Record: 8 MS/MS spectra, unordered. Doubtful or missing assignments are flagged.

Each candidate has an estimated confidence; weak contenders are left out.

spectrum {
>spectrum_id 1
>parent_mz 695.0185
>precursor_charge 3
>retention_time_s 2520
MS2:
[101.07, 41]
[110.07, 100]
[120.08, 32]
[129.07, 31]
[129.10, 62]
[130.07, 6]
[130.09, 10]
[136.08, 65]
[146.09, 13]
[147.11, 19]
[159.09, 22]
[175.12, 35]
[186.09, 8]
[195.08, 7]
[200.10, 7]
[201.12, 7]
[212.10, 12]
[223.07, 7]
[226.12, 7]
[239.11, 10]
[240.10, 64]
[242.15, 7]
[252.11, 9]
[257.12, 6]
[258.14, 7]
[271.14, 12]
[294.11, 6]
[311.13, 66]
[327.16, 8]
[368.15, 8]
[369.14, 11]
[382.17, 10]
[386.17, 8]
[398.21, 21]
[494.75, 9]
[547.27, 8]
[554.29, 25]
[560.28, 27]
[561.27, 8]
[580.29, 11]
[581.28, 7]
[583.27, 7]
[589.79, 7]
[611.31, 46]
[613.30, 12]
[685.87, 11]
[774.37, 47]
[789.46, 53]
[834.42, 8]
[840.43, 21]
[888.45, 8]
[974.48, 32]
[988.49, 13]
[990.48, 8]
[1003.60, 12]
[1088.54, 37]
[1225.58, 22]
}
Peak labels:
mz,ion
554.29,y5
611.31,y6
774.37,y7
974.48,y9
1088.54,y10
1225.58,y11
613.30,y11^2+
257.12,b2
834.42,y15-NH3^2+
239.11,b2-H2O
240.10,b2-NH3
311.13,b3-NH3
382.17,b4-NH3
580.29,b6-H2O
581.28,b6-NH3
840.43,b8-H2O
589.79,b11-H2O^2+
101.07,a1
200.10,internal QA
201.12,internal SL
212.10,internal GPG
271.14,internal QAA
110.07,immonium H
120.08,immonium F
136.08,immonium Y
Possible peptides:
1. QQAAQAFIHNSLYGPGTNR[Label:13C(6)15N(4)]	90%
PTMs: a heavy SILAC label on R19
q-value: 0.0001
Precursor neutral mass: 2082.034 Da

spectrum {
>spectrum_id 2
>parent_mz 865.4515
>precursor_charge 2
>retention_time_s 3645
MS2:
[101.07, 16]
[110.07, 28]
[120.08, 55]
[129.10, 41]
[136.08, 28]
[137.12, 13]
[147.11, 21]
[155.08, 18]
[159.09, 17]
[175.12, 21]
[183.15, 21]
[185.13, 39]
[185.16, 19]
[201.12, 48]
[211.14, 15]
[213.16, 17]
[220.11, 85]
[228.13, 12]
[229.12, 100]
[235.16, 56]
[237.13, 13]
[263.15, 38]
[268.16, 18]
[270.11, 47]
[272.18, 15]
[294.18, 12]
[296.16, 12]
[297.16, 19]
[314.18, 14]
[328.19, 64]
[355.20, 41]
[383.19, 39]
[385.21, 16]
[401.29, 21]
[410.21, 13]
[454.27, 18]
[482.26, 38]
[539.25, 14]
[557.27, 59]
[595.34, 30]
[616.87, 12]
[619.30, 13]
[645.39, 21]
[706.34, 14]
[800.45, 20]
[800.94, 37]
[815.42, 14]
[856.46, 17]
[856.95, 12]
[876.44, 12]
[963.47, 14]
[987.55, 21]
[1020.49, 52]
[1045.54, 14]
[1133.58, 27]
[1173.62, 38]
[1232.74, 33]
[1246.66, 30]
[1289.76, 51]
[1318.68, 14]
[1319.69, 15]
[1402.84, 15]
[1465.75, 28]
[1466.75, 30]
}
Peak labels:
mz,ion
185.13,y1
987.55,y9
1173.62,y10
314.18,b2
557.27,b4
297.16,b2-NH3
539.25,b4-H2O
101.07,immonium Q
120.08,immonium F
159.09,immonium W
Possible peptides:
1. FR[Label:13C(6)15N(4)]QDWGPITSISFR[Label:13C(6)15N(4)]	60%
Precursor neutral mass: 1728.888 Da

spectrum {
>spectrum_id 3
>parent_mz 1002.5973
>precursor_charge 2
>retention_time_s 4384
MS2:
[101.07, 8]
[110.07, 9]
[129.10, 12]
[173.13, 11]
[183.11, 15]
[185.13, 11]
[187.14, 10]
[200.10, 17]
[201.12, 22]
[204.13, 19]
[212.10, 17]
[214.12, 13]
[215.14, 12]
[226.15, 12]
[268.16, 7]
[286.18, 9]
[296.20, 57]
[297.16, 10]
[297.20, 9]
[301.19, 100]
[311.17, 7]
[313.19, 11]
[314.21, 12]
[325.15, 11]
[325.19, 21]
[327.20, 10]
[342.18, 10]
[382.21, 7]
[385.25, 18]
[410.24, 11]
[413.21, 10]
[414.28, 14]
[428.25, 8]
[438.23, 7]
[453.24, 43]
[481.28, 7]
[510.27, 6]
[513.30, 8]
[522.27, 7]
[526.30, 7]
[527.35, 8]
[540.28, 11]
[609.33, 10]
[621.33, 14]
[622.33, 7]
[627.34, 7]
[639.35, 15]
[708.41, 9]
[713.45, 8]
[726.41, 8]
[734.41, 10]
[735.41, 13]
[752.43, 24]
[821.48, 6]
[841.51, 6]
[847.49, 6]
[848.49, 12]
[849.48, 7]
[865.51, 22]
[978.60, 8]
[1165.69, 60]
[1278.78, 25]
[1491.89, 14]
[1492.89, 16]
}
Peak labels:
mz,ion
185.13,y1
726.41,b6
1165.69,b10
1278.78,b11
481.28,y3-NH3
708.41,b6-H2O
821.48,b7-H2O
101.07,a1
110.07,immonium H
Possible peptides:
1. QLK[Label:13C(6)15N(2)]HPNLVNLIEVFR[Label:13C(6)15N(4)]R[Label:13C(6)15N(4)]	15%
2. QLK[Label:13C(6)15N(2)]HPNLVNLLEVFR[Label:13C(6)15N(4)]R[Label:13C(6)15N(4)]	15%
Precursor neutral mass: 2003.180 Da

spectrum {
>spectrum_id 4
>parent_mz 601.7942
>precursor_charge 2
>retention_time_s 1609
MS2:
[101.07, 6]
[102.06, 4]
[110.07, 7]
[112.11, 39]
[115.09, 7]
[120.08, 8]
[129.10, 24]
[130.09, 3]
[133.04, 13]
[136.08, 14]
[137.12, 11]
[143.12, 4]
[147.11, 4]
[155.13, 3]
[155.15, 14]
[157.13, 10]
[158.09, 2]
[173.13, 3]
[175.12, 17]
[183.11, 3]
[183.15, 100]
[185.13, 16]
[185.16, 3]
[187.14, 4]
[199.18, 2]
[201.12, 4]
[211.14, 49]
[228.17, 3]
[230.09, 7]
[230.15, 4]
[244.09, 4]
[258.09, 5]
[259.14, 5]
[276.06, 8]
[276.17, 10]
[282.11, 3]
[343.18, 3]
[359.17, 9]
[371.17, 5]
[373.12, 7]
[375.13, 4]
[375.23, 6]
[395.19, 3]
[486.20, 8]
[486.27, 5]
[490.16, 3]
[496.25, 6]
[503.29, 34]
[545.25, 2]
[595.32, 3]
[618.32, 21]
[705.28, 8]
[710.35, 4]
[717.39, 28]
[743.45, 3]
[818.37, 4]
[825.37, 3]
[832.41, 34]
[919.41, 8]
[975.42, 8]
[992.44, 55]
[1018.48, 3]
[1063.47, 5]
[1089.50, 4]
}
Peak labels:
mz,ion
175.12,y1
276.17,y2
375.23,y3
503.29,y4
618.32,y5
717.39,y6
832.41,y7
992.44,y8
1063.47,y9
211.14,b2
371.17,b3
486.20,b4
158.09,y1-NH3
259.14,y2-NH3
486.27,y4-NH3
975.42,y8-NH3
112.11,a1
183.15,a2
343.18,a3
173.13,internal VT-CO
201.12,internal VT
244.09,internal DQ
276.06,internal C[Carbamidomethyl]D
375.13,internal C[Carbamidomethyl]DV
490.16,internal C[Carbamidomethyl]DVD
101.07,immonium Q
133.04,immonium C(cam)
Possible peptides:
1. [Delta:H(2)C(2)]-LAC[Carbamidomethyl]DVDQVTR	70%
Precursor neutral mass: 1201.574 Da

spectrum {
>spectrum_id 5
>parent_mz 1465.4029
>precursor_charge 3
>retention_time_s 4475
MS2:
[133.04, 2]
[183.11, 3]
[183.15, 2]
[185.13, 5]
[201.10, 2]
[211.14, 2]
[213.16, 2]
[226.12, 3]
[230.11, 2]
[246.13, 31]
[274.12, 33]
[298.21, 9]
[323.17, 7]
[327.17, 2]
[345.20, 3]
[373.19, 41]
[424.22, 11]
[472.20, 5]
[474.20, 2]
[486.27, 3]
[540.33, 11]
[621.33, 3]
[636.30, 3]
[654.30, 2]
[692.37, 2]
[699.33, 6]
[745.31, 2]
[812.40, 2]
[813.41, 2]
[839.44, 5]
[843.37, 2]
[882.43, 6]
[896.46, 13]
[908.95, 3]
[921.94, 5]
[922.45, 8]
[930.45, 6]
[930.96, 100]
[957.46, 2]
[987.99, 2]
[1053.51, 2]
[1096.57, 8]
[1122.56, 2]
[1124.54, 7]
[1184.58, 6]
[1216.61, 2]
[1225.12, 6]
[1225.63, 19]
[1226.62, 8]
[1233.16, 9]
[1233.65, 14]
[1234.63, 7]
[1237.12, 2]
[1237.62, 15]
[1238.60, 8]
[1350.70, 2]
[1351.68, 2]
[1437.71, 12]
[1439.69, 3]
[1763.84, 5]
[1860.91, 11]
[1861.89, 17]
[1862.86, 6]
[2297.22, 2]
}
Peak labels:
mz,ion
185.13,y1
298.21,y2
540.33,y4
839.44,y7
896.46,y8
1096.57,y10
1225.63,y11
1437.71,y13
1763.84,y16
882.43,y16^2+
1860.91,y17
930.96,y17^2+
274.12,b2
373.19,b3
486.27,b4
957.46,b8
1184.58,b10
921.94,y17-H2O^2+
922.45,y17-NH3^2+
1053.51,b9-H2O
1861.89,b35-NH3^2+
133.04,a1
246.13,a2
345.20,a3
183.15,internal LP-CO
211.14,internal LP
213.16,internal LV
226.12,internal PQ
230.11,internal QT
323.17,internal PPQ
327.17,internal PQT
424.22,internal PPQT
472.20,internal IDDQ
621.33,internal PISSHV
636.30,internal PPQTPD
Possible peptides:
1. C[Carbamidomethyl]LVIDDQLNILPISSHVATMEALPPQTPDESLGPSDLELR[Label:13C(6)15N(4)]	90%
PTMs: carbamidomethylation on C1 and a heavy SILAC label on R40
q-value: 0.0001
Precursor neutral mass: 4393.187 Da

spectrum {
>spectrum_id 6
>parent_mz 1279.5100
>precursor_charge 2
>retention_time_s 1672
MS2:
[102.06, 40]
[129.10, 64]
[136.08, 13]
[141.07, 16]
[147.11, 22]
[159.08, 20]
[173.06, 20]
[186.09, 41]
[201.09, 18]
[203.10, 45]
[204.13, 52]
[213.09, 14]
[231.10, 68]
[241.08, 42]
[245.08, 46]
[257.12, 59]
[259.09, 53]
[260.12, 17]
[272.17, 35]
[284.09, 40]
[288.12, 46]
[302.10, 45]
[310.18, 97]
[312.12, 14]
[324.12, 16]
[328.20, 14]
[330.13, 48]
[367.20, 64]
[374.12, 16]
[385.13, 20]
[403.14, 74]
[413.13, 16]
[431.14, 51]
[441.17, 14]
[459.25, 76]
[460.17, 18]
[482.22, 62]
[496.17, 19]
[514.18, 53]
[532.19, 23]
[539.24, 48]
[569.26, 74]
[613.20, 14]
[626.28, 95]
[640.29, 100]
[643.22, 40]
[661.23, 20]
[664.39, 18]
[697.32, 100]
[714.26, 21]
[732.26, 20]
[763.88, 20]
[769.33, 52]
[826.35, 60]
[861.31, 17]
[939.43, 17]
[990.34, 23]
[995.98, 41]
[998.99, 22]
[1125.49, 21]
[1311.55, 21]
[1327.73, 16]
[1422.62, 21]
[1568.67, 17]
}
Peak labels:
mz,ion
147.11,y1
310.18,y2
482.22,y3
539.24,y4
626.28,y5
697.32,y6
826.35,y7
939.43,y8
1311.55,y11
1568.67,y13
231.10,b2
288.12,b3
403.14,b4
532.19,b5
661.23,b6
732.26,b7
861.31,b8
990.34,b9
129.10,y1-H2O
1422.62,y12-NH3
213.09,b2-H2O
385.13,b4-H2O
514.18,b5-H2O
643.22,b6-H2O
714.26,b7-H2O
203.10,a2
260.12,a3
141.07,internal AS-H2O
159.08,internal AS
173.06,internal GD
201.09,internal EA
241.08,internal EE-H2O
245.08,internal DE
259.09,internal EE
284.09,internal EGD-H2O
302.10,internal EGD
312.12,internal EEA-H2O
330.13,internal EEA
374.12,internal DEE
431.14,internal EGDE
102.06,immonium E
136.08,immonium Y
Possible peptides:
1. TEGDEEAEEEQEENLEASGD[Carbamidomethyl]YK	45%
2. TEGDEEAEEEQEENLE[Carbamidomethyl]ASGDYK	15%
3. TEGDEEAEEEQE[Carbamidomethyl]ENLEASGDYK	10%
Precursor neutral mass: 2557.005 Da

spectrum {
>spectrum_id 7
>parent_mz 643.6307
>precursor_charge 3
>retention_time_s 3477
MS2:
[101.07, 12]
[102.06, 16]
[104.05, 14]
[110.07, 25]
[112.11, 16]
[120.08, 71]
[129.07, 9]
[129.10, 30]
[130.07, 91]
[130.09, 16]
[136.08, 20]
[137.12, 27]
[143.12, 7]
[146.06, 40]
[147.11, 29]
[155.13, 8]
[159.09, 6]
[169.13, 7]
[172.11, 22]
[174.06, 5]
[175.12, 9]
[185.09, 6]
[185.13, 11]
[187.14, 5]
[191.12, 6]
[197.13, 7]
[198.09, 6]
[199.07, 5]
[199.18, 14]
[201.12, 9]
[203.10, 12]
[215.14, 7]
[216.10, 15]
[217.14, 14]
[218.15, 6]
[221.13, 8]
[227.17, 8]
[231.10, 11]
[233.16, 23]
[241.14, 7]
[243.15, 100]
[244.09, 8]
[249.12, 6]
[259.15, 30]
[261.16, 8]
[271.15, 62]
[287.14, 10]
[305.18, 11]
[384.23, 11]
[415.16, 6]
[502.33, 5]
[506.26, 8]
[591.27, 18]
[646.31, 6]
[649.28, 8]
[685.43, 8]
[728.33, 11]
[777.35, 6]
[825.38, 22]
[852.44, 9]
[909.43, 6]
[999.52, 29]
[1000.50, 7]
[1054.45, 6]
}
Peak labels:
mz,ion
147.11,y1
218.15,y2
305.18,y3
591.27,y6
728.33,y7
825.38,y8
1054.45,y10
271.15,b2
384.23,b3
129.10,y1-H2O
130.09,y1-NH3
201.12,y2-NH3
112.11,a1
243.15,a2
198.09,internal TN-H2O
216.10,internal TN
221.13,internal FT-CO
233.16,internal LF-CO
244.09,internal NE
249.12,internal FT
261.16,internal LF
102.06,immonium E
104.05,immonium M
110.07,immonium H
120.08,immonium F
Possible peptides:
1. [Delta:H(2)C(2)]-IMLFTNEDNPHGNDSAK	85%
PTMs: an acetaldehyde adduct on the N-terminus
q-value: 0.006
Precursor neutral mass: 1927.870 Da

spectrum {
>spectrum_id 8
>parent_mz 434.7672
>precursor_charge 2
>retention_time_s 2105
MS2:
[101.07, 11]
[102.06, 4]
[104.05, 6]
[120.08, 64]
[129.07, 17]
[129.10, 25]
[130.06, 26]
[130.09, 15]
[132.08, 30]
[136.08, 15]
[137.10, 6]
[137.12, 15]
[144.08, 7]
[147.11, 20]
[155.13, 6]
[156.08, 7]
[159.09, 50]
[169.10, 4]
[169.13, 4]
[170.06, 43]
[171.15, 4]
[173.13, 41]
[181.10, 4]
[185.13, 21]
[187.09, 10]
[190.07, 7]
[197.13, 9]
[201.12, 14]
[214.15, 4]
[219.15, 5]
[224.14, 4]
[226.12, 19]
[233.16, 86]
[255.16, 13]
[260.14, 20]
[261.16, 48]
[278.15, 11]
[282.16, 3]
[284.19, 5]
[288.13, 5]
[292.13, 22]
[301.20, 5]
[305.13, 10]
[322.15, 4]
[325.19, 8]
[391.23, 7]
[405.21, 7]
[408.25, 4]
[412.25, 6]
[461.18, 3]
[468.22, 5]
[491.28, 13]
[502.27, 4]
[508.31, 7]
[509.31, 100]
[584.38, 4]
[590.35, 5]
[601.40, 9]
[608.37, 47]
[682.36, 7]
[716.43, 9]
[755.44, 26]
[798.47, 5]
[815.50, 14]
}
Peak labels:
mz,ion
185.13,y1
284.19,y2
412.25,y3
509.31,y4
255.16,y4^2+
608.37,y5
755.44,y6
261.16,b2
233.16,a2
325.19,internal VPQ
101.07,immonium Q
120.08,immonium F
Possible peptides:
1. IFVPQVR[Label:13C(6)15N(4)]	99%
PTMs: a heavy SILAC label on R7
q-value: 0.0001
Precursor neutral mass: 867.520 Da

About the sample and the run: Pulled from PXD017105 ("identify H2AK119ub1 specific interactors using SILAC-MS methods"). The sample originates from Homo sapiens. Recorded for this sample: strain: HEK293T; material: nuclear extract pull-down; extract: mononucleosome pull-down, in-gel digest; bait: H2AK119ub1 mononucleosome and unmodified H2A mononucleosome mixed. The digest was prepared with trypsin. How were the spectra acquired? On Q Exactive, using HCD.